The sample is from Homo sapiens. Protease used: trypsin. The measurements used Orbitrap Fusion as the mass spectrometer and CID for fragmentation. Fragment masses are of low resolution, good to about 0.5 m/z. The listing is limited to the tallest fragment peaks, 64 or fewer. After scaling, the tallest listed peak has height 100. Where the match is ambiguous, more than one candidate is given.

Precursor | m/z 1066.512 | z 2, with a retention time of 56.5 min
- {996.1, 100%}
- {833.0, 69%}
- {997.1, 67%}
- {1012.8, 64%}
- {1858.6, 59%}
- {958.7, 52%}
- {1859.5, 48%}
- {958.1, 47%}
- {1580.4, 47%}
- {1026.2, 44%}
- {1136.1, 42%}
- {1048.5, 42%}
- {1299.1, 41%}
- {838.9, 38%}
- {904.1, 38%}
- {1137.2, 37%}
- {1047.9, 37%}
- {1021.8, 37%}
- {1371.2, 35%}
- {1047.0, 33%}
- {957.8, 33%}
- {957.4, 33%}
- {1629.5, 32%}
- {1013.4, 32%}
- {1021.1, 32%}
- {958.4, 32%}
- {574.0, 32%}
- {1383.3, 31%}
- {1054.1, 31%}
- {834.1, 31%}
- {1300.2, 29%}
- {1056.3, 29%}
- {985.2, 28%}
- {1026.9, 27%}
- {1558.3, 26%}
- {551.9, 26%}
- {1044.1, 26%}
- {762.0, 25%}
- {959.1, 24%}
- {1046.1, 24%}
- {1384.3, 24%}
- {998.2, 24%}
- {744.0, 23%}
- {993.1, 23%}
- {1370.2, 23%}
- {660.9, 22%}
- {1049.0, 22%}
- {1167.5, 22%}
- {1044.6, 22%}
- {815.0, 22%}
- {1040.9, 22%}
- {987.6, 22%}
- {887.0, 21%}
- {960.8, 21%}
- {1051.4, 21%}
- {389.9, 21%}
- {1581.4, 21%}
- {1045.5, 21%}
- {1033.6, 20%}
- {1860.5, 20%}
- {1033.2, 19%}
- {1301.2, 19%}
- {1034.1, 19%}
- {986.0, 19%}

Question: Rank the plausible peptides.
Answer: (+229.16)-C(+57.02)LASTAYAPEATDYDVR
Reliability: 0.99

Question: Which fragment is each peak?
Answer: {"b7": 996.1, "b6": 833.0, "b7 13C": 997.1, "b15": 1858.6, "b15 13C": 1859.5, "b13": 1580.4, "y10": 1136.1, "y11": 1299.1, "y7": 838.9, "y10 13C": 1137.2, "y15": 1629.5, "b3": 574.0, "b6 13C": 834.1, "y11 13C": 1300.2, "y14": 1558.3, "y4": 551.9, "b5": 762.0, "b5-H2O": 744.0, "y12": 1370.2, "b4": 660.9, "b6-H2O or y15(2+)": 815.0, "b1": 389.9, "b13 13C": 1581.4}

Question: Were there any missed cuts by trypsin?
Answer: None were missed.

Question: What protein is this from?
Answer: Lysyl oxidase homolog 1 (LOXL1, Q08397), residues 401 to 417.

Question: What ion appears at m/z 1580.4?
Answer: The peak at m/z 1580.4 is b13: the first 13 residues (CLASTAYAPEATD), charge 1+.